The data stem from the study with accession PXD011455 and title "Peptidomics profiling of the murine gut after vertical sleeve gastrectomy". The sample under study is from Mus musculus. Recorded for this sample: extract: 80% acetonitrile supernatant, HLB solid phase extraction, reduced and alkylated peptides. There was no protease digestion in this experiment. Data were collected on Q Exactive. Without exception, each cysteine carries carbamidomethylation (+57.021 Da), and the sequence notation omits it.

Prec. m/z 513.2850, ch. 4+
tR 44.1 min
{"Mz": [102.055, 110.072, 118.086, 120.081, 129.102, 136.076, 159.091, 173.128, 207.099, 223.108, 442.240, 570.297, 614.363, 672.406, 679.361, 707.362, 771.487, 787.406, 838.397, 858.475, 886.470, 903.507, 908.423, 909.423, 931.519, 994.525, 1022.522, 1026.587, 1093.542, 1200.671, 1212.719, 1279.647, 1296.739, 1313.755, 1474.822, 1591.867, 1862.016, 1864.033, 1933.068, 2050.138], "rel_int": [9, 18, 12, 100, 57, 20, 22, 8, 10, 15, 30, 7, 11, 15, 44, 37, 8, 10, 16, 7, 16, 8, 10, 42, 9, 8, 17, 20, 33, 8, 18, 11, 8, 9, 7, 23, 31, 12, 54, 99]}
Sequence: GLRDQHMAIAWVKRNIAA
Conf.: firm, 99%
Precursor mass error: +2.7 ppm
Cleavages seen: 9 of 17
Protein: Bile salt-activated lipase (Cel, Q64285)
Location: 183-200
Species: Mus musculus
Measured neutral mass: 2049.111 Da
Residues whose order the peaks leave open: G1-D4, K13-A18
Assigned peaks: H immonium (110.072), W immonium (159.091), b_4 (442.240), b_5 (570.297), y_6 (672.406), a_6 (679.361), b_6 (707.362), y_7 (771.487), b_7 (838.397), b_8 (909.423), y_16-H2O++ (931.519), a_9 (994.525), b_9 (1022.522), b_10 (1093.542), y_11 (1212.719), b_11 (1279.647), y_14-NH3 (1591.867), y_16-H2O (1862.016)